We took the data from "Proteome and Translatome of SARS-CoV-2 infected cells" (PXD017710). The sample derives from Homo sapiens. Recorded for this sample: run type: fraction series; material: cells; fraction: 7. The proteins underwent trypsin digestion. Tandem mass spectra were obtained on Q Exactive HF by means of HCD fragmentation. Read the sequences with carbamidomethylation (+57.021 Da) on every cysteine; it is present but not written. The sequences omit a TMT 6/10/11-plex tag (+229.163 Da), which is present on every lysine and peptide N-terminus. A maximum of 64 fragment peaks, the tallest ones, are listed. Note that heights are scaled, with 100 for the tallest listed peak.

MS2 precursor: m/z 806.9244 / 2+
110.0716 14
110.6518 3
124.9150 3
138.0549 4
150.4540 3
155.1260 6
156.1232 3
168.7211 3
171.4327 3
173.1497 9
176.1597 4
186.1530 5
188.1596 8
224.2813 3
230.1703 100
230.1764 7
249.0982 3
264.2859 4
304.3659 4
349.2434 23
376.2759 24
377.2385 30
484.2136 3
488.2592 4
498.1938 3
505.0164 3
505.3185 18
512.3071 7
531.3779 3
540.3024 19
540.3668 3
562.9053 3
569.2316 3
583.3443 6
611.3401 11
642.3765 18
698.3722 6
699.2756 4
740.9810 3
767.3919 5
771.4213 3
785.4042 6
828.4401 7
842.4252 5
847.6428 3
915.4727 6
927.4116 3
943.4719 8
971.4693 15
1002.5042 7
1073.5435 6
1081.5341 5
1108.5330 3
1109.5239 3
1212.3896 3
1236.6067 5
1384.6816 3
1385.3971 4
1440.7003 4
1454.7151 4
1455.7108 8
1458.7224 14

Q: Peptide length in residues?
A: 10 amino acid residues.

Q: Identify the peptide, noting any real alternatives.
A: FYASSGEHEK 0.99

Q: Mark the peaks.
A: 110.07 (H immonium); 230.17 (intact tag); 349.24 (a1); 376.28 (y1); 377.24 (b1); 505.32 (y2); 512.31 (a2); 540.30 (b2); 583.34 (a3); 611.34 (b3); 642.38 (y3); 698.37 (b4); 767.39 (b5-H2O); 771.42 (y4); 785.40 (b5); 828.44 (y5); 842.43 (b6); 915.47 (y6); 943.47 (a7); 971.47 (b7); 1002.50 (y7); 1073.54 (y8); 1108.53 (b8); 1236.61 (y9)